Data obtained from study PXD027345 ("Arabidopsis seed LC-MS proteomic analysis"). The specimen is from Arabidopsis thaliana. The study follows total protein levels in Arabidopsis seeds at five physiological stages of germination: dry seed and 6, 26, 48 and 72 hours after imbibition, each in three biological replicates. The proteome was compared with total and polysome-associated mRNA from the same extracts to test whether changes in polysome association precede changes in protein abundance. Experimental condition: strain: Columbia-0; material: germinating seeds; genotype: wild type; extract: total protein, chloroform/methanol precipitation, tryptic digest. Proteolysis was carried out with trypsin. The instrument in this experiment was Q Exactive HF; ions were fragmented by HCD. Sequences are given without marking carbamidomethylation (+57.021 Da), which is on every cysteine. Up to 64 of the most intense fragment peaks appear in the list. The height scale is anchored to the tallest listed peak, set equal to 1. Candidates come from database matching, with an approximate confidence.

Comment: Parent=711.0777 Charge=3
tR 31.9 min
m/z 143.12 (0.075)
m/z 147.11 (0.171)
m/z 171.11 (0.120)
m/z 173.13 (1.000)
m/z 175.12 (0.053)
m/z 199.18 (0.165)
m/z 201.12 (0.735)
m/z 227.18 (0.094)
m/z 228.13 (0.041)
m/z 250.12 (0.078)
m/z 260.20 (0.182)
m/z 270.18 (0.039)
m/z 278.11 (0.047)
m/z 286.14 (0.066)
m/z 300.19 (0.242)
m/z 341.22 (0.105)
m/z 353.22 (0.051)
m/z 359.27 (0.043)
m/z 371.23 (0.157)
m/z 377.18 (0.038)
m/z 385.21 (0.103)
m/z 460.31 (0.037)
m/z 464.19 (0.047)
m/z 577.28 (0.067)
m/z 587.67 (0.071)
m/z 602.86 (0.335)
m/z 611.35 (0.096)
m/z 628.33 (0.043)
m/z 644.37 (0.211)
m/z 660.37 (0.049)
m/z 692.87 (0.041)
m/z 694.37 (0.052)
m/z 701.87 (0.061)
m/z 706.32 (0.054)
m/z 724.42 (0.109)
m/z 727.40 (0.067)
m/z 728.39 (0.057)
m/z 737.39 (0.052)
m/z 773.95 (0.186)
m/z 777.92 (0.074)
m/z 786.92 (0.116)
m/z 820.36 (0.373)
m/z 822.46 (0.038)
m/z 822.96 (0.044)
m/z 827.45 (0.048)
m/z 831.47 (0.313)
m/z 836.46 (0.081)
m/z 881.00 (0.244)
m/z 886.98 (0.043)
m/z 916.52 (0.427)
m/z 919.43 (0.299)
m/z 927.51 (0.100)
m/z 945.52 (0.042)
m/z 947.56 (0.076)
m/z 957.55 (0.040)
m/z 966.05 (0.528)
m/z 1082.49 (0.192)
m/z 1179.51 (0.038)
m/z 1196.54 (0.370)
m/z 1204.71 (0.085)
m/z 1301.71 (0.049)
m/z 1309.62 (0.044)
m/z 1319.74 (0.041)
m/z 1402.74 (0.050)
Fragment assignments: y1 = 147.11 | y2 = 260.20 | y3 = 359.27 | y4 = 460.31 | y9 = 947.56 | y11 = 1204.71 | y11++ = 602.86 | y12 = 1319.74 | y12++ = 660.37 | y13++ = 724.42 | y14++ = 773.95 | y15++ = 831.47 | y16++ = 881.00 | y17++ = 916.52 | y17+++ = 611.35 | y18++ = 966.05 | y18+++ = 644.37 | b2 = 201.12 | b3 = 300.19 | b4 = 371.23 | b9 = 927.51 | b16++ = 836.46 | b17++ = 886.98 | y15-H2O++ = 822.46 | y15-NH3++ = 822.96 | y18-NH3++ = 957.55 | b4-H2O = 353.22 | b16-H2O++ = 827.45 | a2 = 173.13 | int VA-CO = 143.12 | int VA = 171.11 | int VVA = 270.18 | int AVD = 286.14 | int VAVD = 385.21
Best hit: TVVAVDVKDTRPGYVATVLK 98%
Mods: none | Calculated mass: 2130.2049 Da | Bond coverage: 13 of 19
Another precursor seems to contribute: ILNYVNELCER (2+), giving y1 = 175.12 | b2 = 227.18 | b3 = 341.22 | y3 = 464.19 | y4 = 577.28 | y5 = 706.32 | y6 = 820.36 | y7 = 919.43 | y8 = 1082.49 | y9 = 1196.54 | y10 = 1309.62